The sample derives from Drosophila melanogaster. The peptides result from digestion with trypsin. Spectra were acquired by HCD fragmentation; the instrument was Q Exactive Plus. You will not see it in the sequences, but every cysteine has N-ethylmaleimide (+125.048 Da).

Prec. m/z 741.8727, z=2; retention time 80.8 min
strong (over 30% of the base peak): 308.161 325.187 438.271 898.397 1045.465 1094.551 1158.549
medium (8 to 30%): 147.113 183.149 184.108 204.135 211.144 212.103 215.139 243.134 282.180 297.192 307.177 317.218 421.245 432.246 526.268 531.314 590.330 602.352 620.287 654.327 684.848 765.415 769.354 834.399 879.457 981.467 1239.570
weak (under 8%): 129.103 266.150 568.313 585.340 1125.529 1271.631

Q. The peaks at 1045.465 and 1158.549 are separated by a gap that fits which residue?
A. The separation is 113.084, consistent with leucine or isoleucine (L/I) at residue mass 113.084.

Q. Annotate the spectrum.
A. y_2 (282.180) | y_4 (526.268) | y_5 (654.327) | y_6 (769.354) | y_7 (898.397) | y_8 (1045.465) | y_9 (1158.549) | y_10 (1271.631) | y_11++ (684.848) | b_2 (212.103) | b_3 (325.187) | b_4 (438.271) | b_5 (585.340) | y_5-CH4SO (590.330) | y_7-CH4SO (834.399) | y_8-CH4SO (981.467) | y_9-CH4SO (1094.551) | b_3-H2O (307.177) | b_3-NH3 (308.161) | b_4-NH3 (421.245) | b_5-NH3 (568.313) | a_2 (184.108) | a_3 (297.192) | int(PI-CO) (183.149) | int(PI) (211.144)

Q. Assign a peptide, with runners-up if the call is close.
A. NPILFEDQPM[Oxidation]PR[Label:13C(6)15N(4)] (99%)